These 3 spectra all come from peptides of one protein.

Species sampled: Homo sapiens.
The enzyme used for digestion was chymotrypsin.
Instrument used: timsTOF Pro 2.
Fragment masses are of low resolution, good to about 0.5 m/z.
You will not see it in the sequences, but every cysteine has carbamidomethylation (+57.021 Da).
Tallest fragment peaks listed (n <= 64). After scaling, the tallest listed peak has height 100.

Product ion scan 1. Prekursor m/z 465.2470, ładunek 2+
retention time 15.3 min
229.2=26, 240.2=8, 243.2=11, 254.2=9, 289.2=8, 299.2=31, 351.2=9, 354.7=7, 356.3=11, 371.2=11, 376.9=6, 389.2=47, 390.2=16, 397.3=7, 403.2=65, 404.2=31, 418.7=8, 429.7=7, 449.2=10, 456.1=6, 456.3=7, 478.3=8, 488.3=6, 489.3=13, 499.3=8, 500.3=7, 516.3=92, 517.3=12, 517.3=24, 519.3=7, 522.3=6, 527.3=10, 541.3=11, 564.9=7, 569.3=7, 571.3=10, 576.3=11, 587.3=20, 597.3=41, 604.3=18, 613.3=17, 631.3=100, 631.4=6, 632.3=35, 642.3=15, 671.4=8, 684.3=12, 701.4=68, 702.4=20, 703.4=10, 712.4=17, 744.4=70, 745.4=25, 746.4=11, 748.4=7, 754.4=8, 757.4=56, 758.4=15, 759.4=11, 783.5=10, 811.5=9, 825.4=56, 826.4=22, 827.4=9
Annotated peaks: 229.2 is y2; 389.2 is y3; 517.3 is y4; 631.3 is y5; 744.4 is y6; 299.2 is b3; 541.3 is b5; 701.4 is b6; 371.2 is y3-H2O; 684.3 is b6-NH3; 456.3 is precursor-H2O 2+; 390.2 is y3 isotope; 702.4 is b6 isotope; 745.4 is y6 isotope
Rank 1: NAINKCPL
Confidence: almost certain

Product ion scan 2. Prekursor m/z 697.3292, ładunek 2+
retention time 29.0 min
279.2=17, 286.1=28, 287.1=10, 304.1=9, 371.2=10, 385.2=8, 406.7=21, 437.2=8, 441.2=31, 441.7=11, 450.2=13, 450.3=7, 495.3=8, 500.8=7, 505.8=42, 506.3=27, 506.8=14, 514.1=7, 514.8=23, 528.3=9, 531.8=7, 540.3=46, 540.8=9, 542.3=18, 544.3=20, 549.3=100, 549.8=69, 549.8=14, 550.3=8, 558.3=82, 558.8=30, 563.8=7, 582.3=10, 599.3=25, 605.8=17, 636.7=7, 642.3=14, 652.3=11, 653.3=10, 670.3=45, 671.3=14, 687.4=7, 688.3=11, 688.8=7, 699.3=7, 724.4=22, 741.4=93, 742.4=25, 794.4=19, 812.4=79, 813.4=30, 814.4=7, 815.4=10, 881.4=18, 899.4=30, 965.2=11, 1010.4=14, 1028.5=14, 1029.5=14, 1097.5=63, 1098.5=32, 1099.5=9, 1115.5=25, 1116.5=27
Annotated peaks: 279.2 is y2; 495.3 is y4; 582.3 is y5; 724.4 is y7; 286.1 is b3; 542.3 is b6; 599.3 is b7; 670.3 is b8; 741.4 is b9; 812.4 is b10; 899.4 is b11; 1028.5 is b12; 1115.5 is b13; 652.3 is b8-H2O; 794.4 is b10-H2O; 881.4 is b11-H2O; 1010.4 is b12-H2O; 1097.5 is b13-H2O; 642.3 is a8; 688.3 is precursor-H2O 2+; 671.3 is b8 isotope; 742.4 is b9 isotope; 813.4 is b10 isotope; 1098.5 is b13-H2O isotope
Rank 1: TPSGQAGAAASESLF
Confidence: almost certain

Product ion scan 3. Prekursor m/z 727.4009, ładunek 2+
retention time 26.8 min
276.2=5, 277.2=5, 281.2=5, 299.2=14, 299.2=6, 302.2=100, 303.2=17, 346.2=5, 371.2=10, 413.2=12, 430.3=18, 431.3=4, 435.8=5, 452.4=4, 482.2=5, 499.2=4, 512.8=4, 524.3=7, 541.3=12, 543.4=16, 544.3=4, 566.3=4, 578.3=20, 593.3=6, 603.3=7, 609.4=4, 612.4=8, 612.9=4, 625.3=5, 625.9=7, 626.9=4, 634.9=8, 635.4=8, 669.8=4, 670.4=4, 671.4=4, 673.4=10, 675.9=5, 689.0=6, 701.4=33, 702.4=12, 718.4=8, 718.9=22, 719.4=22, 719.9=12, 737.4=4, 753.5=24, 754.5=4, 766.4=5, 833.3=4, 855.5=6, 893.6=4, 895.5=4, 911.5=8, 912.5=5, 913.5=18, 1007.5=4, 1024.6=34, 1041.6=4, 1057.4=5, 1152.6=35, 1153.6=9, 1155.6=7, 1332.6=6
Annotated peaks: 302.2 is y2; 430.3 is y3; 543.4 is y4; 753.5 is y6; 913.5 is y7; 1041.6 is y8; 1155.6 is y9; 578.3 is y9 2+; 634.9 is y10 2+; 670.4 is y11 2+; 299.2 is b3; 413.2 is b4; 541.3 is b5; 701.4 is b6; 911.5 is b8; 1024.6 is b9; 1152.6 is b10; 895.5 is y7-H2O; 281.2 is b3-H2O; 524.3 is b5-NH3; 893.6 is b8-H2O; 1007.5 is b9-NH3; 673.4 is a6; 718.4 is precursor-H2O 2+; 431.3 is y3 isotope; 544.3 is y4 isotope; 702.4 is b6 isotope; 754.5 is y6 isotope; 912.5 is b8 isotope; 1153.6 is b10 isotope
Rank 1: NAINKCPLLKPW
Confidence: almost certain

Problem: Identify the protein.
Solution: Fructose-bisphosphate aldolase A (ALDOA, P04075).

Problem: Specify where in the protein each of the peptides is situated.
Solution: NAINKCPL (285-292), NAINKCPLLKPW (285-296), TPSGQAGAAASESLF (344-358).

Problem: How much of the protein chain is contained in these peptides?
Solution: Coverage 7% (27/364 residues).